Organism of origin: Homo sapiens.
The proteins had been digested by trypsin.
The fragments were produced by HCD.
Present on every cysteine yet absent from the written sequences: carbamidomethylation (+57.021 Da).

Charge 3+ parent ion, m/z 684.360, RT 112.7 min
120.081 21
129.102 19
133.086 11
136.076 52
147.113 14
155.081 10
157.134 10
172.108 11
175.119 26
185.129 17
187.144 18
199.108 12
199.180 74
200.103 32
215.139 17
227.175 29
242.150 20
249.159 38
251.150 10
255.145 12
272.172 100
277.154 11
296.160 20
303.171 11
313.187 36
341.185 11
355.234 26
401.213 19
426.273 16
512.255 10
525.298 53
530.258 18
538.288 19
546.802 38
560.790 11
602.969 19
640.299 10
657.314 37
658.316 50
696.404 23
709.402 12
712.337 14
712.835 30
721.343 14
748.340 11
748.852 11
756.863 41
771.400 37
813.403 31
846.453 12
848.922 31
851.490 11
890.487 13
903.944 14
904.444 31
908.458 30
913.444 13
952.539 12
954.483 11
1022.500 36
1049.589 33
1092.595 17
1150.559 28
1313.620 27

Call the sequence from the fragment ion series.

Taking the precursor at m/z 684.360 with its charge of 3+, we get a neutral mass of 2050.058 Da.

y series | from C-terminus | start H2O + H+ (19.018):
y1 175.119: +156.101 = R
y2 272.172: +97.053 = P
y3 401.213: +129.041 = perhaps E
y4 530.258: +129.045 = E
y5 658.316: +128.058 = Q
y6 771.400: +113.084 = L/I
y7 908.458: +137.058 = H
y8 1022.500: +114.042 = N
y9 1150.559: +128.059 = Q
y10 1313.620: +163.061 = Y
Between the last y ion and the whole peptide (MH+): 737.45 = an unresolved gap

Here is the b series, read from the N-terminus and starting from a proton (1.007):
b2 227.175: +226.168 = perhaps L/I + L/I
b3 355.234: +128.059 = Q
b4 426.273: +71.039 = A

b 426.273 plus y 1313.620 differs from the neutral mass plus two protons by 312.18 = an unresolved gap

Putting the steps together: [gap 226.168]QA[gap 312.18]YQNHLQE[gap 129.041]PR. This is not a full sequence. L stands for leucine or isoleucine, which have the same mass.

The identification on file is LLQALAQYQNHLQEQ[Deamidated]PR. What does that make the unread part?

LL accounts for the 226.168 gap (calc. 226.168).
LAQ accounts for the 312.18 gap (calc. 312.180).
Q[Deamidated] accounts for the 129.041 gap (calc. 129.043).
Calculated mass 2050.060 Da; observed 2050.058 Da.

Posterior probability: 0.99
Peaks accounted for: 272.172 y(2), 199.180 a(2), 136.076 imm(Y), 658.316 y(5), 756.863 y(12)^2, 657.314 y(10)^2, 771.400 y(6), 1022.500 y(8), 313.187 internal LQA, 200.103 internal QA, 813.403 y(13)^2, 904.444 y(15)-NH3^2, 848.922 y(14)^2, 712.835 y(11)-NH3^2, 908.458 y(7), 227.175 b(2), 1150.559 y(9), 1313.620 y(10), 355.234 b(3), 175.119 y(1), 242.150 internal LQ, 401.213 y(3), 530.258 y(4), 185.129 internal AL, 426.273 b(4), 712.337 y(11)-H2O^2, 903.944 y(15)-H2O^2, 721.343 y(11)^2, 255.145 y(2)-NH3, 172.108 internal QA-CO, 251.150 internal HL, 640.299 y(5)-H2O, 157.134 internal AL-CO